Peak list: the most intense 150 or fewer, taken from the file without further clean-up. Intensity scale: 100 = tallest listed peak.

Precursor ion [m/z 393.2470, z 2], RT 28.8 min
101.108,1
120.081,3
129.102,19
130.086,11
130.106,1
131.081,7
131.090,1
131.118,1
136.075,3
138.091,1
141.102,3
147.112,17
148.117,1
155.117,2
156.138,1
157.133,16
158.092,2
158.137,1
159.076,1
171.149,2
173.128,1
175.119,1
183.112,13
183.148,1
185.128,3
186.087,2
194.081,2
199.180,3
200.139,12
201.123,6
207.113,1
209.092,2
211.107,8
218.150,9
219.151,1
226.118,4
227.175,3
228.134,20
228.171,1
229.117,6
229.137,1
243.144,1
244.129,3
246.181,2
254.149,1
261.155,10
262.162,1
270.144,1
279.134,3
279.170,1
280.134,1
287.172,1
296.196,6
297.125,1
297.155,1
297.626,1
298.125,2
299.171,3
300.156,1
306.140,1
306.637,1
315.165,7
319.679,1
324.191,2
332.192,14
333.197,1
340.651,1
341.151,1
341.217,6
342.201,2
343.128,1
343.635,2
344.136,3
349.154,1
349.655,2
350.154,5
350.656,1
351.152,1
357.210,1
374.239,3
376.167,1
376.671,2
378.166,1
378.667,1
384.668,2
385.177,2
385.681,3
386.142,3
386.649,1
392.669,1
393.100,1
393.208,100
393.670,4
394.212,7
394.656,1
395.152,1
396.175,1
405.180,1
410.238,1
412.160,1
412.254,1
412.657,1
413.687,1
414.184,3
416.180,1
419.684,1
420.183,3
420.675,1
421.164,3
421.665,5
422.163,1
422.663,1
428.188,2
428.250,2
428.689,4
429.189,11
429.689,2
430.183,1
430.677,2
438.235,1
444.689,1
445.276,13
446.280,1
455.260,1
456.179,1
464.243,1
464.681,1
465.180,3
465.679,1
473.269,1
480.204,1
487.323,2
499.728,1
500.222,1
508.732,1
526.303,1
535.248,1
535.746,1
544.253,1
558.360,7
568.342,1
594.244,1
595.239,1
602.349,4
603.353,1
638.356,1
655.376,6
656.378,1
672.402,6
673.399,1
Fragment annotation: 101.108 imm K; 129.102 y1-H2O; 130.086 y1-NH3; 130.106 y1-H2O isotope; 131.090 y1-NH3 isotope; 147.112 y1; 148.117 y1 isotope; 200.139 a2; 201.123 y2-NH3; 211.107 b2-NH3; 218.150 y2; 219.151 y2 isotope; 228.134 b2; 229.137 b2 isotope; 299.171 LNA internal; 315.165 y3-NH3; 324.191 b3-NH3; 332.192 y3; 333.197 y3 isotope; 341.217 b3; 412.254 ILNA internal; 428.250 y4-NH3; 445.276 y4; 446.280 y4 isotope; 455.260 NILN internal; 558.360 y5; 568.342 b5; 655.376 y6-NH3; 656.378 y6-NH3 isotope; 672.402 y6; 673.399 y6 isotope
Best match: LNILNAK, 0.99
PTMs: none; Share of listed intensity explained: 34%; Bond coverage: 6 of 6; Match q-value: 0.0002; From protein: Heparin cofactor 2 (SERPIND1, P05546); Taxon: Homo sapiens; Order not fixed by the main ion series: none

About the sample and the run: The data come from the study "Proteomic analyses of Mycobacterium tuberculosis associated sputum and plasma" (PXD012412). Species listed for the study: Mycobacterium tuberculosis and Homo sapiens. Peptides were generated by digestion with trypsin. Precursors were fragmented using HCD; instrument: Q Exactive.